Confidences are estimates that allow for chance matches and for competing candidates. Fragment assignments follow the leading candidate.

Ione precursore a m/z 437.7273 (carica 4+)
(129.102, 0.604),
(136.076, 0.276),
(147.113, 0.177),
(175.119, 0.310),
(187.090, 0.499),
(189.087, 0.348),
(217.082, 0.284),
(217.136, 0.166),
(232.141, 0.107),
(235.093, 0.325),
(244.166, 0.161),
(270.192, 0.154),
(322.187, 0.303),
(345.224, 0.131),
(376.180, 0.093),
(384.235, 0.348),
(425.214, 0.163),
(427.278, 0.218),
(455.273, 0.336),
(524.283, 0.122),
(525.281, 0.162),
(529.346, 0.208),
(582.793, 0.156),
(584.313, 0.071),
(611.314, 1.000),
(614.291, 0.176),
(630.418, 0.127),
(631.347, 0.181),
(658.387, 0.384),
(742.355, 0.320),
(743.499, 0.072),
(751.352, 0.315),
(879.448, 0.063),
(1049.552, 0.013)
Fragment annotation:
- y1 +R, 175.119
- y2 +F, 322.187
- y4 +EY, 614.291
- y5 +H, 751.352
- y5^2, 376.180
- y6 +K, 879.448
- y8 +GL, 1049.552
- y8^2, 525.281
- y9^2 +D, 582.793
- b2 +RI, 270.192
- b3 +N, 384.235
- b4 +A, 455.273
- b5 +E, 584.313
- a4, 427.278
- immonium Y, 136.076
ID: RINAEDGLKHEYFR (confidence 0.99)
Molecular formula: C77H118N24O23
Precursor mass error: -0.0 ppm
Explained intensity: 36%
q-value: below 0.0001
Species: Mus musculus

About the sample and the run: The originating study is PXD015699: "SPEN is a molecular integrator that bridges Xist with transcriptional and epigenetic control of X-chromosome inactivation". Sample organism: Mus musculus. Experimental condition: material: nuclear extract; extract: GFP-trap immunoprecipitate. Digestion was done with trypsin. MS/MS on Q Exactive HF-X, fragmentation by HCD.